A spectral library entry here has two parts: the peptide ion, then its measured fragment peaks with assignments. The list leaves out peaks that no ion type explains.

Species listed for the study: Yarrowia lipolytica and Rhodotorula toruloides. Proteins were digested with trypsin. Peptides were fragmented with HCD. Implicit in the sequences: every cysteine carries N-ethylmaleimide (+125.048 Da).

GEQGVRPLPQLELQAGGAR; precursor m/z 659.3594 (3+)
175.119,29 (y1+)
360.200,40 (y4+)
431.237,45 (y5+)
531.792,33 (b10++)
559.294,80 (y6+)
570.311,37 (y11++)
588.330,29 (b11++)
652.853,41 (b12++)
672.379,68 (y7+)
753.428,25 (y14++)
831.473,100 (y16++)
837.458,90 (b8+)
895.504,56 (y17++)
914.504,45 (y9+)
1062.568,49 (b10+)
Est. probability: 99%

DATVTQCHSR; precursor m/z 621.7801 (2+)
110.070,2 (H immonium)
159.075,10 (a2+)
173.127,7 (int. TV-CO)
175.118,3 (y1+)
187.070,11 (b2+)
201.123,5 (int. TV)
260.124,3 (a3+)
262.150,7 (y2+)
270.108,24 (b3-H2O+)
288.118,26 (b3+)
369.175,16 (b4-H2O+)
387.188,2 (b4+)
399.209,5 (y3+)
428.690,14 (y6++)
470.227,2 (b5-H2O+)
478.224,17 (y7++)
488.233,3 (b5+)
519.744,9 (y8-H2O++)
528.748,29 (y8++)
555.262,3 (y9-H2O++)
564.267,10 (y9++)
612.775,21 (parent-H2O++)
613.261,3 (parent-NH3++)
627.268,16 (y4+)
738.296,3 (y5-NH3+)
755.325,25 (y5+)
839.349,5 (y6-NH3+)
856.373,100 (y6+)
955.443,32 (y7+)
1056.490,15 (y8+)
Est. probability: 99%

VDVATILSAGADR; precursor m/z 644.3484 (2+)
175.119,12 (y1+)
187.107,11 (a2+)
215.103,17 (b2+)
286.141,10 (int. DVA)
314.172,27 (b3+)
418.206,20 (y4+)
468.248,18 (b5-H2O+)
486.258,10 (b5+)
489.244,20 (y5+)
528.299,10 (y11-H2O++)
576.277,57 (y6+)
581.332,20 (b6-H2O+)
599.342,9 (b6+)
635.344,19 (parent-H2O++)
689.362,100 (y7+)
802.445,54 (y8+)
903.493,71 (y9+)
974.531,50 (y10+)
1073.602,12 (y11+)
Est. probability: 99%